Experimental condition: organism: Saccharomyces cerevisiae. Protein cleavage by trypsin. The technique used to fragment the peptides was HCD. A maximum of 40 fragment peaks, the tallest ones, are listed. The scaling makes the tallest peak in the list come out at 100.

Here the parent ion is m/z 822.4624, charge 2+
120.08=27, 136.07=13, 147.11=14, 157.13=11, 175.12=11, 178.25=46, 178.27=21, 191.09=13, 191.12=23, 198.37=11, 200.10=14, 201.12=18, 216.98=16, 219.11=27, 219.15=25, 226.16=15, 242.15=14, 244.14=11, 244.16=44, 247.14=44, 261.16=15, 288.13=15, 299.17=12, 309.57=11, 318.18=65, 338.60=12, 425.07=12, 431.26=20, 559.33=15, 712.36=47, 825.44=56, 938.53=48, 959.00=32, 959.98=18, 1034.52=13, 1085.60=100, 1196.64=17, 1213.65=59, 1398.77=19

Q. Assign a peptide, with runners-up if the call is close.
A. VFALQFIISSLSYR, 0.99

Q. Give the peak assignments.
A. 175.12 is y1; 712.36 is y6; 825.44 is y7; 938.53 is y8; 1085.60 is y9; 1213.65 is y10; 247.14 is b2; 318.18 is b3; 431.26 is b4; 1196.64 is y10-NH3; 219.15 is a2; 191.12 is FA-CO internal; 201.12 is IS internal; 219.11 is FA internal; 242.15 is LQ internal; 120.08 is imm(F); 136.07 is imm(Y)

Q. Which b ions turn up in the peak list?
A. b2, b3 and b4.

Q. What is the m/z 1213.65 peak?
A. The annotation at m/z 1213.65 is y10, which stands for the last 10 residues (QFIISSLSYR), charge 1+.